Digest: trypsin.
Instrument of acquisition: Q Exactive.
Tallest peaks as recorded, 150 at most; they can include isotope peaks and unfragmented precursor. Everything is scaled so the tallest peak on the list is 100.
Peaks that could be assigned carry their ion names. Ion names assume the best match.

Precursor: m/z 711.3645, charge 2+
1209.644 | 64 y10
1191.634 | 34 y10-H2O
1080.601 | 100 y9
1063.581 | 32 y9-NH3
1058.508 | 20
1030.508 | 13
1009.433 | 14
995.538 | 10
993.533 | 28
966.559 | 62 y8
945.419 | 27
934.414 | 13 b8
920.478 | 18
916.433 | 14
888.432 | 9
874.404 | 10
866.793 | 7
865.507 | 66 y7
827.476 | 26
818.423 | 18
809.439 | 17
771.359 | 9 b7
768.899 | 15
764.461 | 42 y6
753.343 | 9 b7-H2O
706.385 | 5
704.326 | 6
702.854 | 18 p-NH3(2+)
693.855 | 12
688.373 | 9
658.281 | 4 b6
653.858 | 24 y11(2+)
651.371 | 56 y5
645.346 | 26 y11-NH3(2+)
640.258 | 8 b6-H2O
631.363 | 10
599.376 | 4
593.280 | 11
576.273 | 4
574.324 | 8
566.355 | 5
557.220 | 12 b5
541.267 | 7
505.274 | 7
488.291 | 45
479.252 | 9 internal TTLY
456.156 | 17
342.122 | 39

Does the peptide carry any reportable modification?
No modification to report.

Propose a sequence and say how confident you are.
DPENTTLYILDK
Conf.: 0.99

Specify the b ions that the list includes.
b5, b6, b7 and b8.

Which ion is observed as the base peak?
m/z 1080.601 = y9; the last 9 residues (NTTLYILDK), charge 1+.

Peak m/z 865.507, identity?
m/z: 865.507 | Ion: y7 | Description: the last 7 residues (TLYILDK), charge 1+

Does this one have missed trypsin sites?
Count: 0.